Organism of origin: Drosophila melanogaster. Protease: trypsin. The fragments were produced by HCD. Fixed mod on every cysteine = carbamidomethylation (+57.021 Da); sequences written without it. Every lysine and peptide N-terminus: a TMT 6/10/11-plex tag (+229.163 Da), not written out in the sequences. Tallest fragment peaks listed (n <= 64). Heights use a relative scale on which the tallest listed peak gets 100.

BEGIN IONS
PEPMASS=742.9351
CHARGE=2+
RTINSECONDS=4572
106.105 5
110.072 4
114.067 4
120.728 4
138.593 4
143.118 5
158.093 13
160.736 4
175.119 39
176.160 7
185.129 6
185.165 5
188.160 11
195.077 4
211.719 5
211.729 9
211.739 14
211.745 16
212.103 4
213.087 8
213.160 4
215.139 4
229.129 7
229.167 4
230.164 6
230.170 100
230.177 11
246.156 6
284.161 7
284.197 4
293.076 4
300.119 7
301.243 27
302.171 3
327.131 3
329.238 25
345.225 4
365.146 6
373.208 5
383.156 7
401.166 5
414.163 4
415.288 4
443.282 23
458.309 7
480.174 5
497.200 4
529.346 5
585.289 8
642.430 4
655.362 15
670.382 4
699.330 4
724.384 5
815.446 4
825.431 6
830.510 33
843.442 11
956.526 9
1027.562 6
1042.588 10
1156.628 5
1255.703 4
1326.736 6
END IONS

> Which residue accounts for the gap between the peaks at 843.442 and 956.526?
The separation is 113.084, consistent with leucine or isoleucine (L/I) at residue mass 113.084.

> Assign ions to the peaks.
175.119 y1
246.156 y2
345.225 y3
458.309 y4
529.346 y5
642.430 y6
830.510 y8
1042.588 y10
1156.628 y11
329.238 b1
443.282 b2
655.362 b4
843.442 b6
956.526 b7
1027.562 b8
158.093 y1-NH3
229.129 y2-NH3
724.384 b5-H2O
825.431 b6-H2O
301.243 a1
415.288 a2
815.446 a6
185.129 internal LA
185.165 internal LV-CO
212.103 internal NP
213.087 internal PD
213.160 internal LV
215.139 internal TL
284.161 internal STL-H2O
284.197 internal ALV
300.119 internal PDS
302.171 internal STL
327.131 internal NPD
373.208 internal STLA
401.166 internal PDST
414.163 internal NPDS
585.289 internal PDSTLA
230.170 whole tag

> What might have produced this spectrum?
* VNPDSTLALVAR (confidence 99%)